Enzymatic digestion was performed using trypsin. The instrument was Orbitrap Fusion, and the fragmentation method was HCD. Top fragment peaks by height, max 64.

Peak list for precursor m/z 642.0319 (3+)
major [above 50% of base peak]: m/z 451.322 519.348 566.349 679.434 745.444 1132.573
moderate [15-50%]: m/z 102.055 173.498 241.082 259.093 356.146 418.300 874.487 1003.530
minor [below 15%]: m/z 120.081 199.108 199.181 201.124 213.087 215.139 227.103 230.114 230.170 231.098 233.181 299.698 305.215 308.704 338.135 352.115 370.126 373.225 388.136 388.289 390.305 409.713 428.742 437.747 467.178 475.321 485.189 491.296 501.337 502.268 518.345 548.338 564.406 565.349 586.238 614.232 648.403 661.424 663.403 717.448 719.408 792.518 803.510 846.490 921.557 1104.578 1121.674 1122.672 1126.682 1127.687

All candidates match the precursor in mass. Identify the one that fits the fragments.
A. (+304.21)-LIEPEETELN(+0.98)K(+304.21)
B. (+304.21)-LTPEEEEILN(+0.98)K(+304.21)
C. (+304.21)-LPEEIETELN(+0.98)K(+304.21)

Answer: B, (+304.21)-LTPEEEEILN(+0.98)K(+304.21).

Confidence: 0.99
Labelled peaks: 102.055: imm. E, 199.108: int. TP, 227.103: int. PE, 231.098: int. EE-CO, 241.082: int. EE-H2O, 259.093: int. EE, 305.215: intact tag, 338.135: int. PEE-H2O, 356.146: int. PEE, 370.126: int. EEE-H2O, 388.136: int. EEE, 390.305: a1, 418.300: b1, 451.322: y1, 485.189: int. PEEE, 501.337: b2-H2O, 519.348: b2, 548.338: y2-H2O, 566.349: y2, 614.232: int. PEEEE, 661.424: y3-H2O, 679.434: y3, 717.448: a4, 745.444: b4, 792.518: y4, 846.490: a5, 874.487: b5, 921.557: y5, 1003.530: b6, 1104.578: a7, 1132.573: b7